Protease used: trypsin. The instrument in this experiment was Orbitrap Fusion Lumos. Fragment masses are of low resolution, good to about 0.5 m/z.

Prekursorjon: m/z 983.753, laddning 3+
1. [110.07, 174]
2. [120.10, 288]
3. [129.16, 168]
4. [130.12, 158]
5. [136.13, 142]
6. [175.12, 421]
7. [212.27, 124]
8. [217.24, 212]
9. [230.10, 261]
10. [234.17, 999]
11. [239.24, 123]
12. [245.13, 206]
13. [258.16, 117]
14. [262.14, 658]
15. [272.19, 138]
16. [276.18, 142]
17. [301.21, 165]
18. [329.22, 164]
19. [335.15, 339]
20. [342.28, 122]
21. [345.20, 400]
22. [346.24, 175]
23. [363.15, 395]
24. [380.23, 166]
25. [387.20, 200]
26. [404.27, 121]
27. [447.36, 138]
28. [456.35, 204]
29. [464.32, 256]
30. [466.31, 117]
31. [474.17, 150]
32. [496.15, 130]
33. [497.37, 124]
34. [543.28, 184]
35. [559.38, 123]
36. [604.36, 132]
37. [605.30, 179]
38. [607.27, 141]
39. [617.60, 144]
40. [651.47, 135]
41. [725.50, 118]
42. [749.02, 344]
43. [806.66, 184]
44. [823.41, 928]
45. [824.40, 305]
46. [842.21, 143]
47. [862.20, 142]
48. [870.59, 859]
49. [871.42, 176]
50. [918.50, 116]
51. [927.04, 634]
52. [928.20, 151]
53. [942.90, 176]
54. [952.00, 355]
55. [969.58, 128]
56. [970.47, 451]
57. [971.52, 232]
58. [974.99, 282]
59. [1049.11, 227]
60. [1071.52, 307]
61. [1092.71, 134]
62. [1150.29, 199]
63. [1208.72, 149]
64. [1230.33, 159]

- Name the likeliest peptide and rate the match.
  NFTQC(+57.02)DSMLIGADC(+57.02)GAHTFPYVEC(+57.02)R
Reliability: near certain
Lower-ranked matches: none close

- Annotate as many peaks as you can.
  imm H 110.07, imm F 120.10, imm Y 136.13, y1 175.12, a2 234.17, b2-NH3 245.13, b2 262.14, y2 335.15, b3-H2O 345.20, b3 363.15, y3 464.32, y12++ 749.02, y13++ 806.66, y6 823.41, y6 isotope 824.40, y14++ 842.21, y15++ 870.59, y16++ 927.04, y7 970.47, y7 isotope 971.52, y18++ 1049.11, y8 1071.52, y19++ 1092.71, y20++ 1150.29, y9 1208.72, y21++ 1230.33

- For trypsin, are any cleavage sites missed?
  No, none.

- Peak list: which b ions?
  b2 and b3.

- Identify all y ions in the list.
  y1, y2, y3, y6, y7, y8, y9, y12, y13, y14, y15, y16, y18, y19, y20 and y21.

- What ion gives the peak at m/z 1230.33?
  m/z 1230.33 is identified as y21++, representing the last 21 residues (CDSMLIGADCGAHTFPYVECR), charge 2+.